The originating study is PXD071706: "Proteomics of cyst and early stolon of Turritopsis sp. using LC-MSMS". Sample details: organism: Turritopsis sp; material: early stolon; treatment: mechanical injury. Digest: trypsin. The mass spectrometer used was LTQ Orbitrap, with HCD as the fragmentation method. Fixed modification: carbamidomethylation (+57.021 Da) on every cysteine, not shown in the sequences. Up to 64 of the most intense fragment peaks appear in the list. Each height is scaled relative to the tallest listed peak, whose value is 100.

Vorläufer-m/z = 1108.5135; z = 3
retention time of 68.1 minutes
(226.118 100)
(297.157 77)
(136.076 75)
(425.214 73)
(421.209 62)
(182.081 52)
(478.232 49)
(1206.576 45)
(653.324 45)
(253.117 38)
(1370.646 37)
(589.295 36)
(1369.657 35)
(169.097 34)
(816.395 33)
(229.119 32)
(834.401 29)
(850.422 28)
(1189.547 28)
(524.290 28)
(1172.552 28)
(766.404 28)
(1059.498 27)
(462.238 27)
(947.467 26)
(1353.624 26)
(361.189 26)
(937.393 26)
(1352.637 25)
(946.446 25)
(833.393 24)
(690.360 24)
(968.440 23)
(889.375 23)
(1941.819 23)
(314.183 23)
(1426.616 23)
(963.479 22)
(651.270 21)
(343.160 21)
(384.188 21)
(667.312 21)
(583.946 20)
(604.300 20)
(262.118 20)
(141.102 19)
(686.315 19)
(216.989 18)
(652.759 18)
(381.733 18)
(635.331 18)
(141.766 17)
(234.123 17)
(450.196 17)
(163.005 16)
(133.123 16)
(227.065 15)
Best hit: LDNFVNFLNEYPQAQVEITGYTDSSGPAAY, probability 90%
Modified residues: none
Mass error: -3.6 ppm
Explained intensity: 53%
Bonds covered: 11 of 29
Cleavage: one end was not made by the enzyme
Residues the ladder does not order: L1-D2, F4-V5, N6-F7, N9-E10, P12-S25, P27-A28
Ion assignments: 226.12 is internal GPA, 297.16 is internal PQA, 136.08 is Y immonium, 425.21 is internal PQAQ, 421.21 is y4+, 182.08 is y1+, 478.23 is y5+, 1206.58 is b10+, 653.32 is internal PQAQVE, 253.12 is y2+, 589.30 is b5+, 1369.66 is b11+, 229.12 is b2+, 850.42 is b7+, 1189.55 is b10-NH3+, 361.19 is internal NFV, 1352.64 is b11-NH3+, 833.39 is b7-NH3+, 963.48 is b8+, 343.16 is b3+, 686.32 is b6-NH3+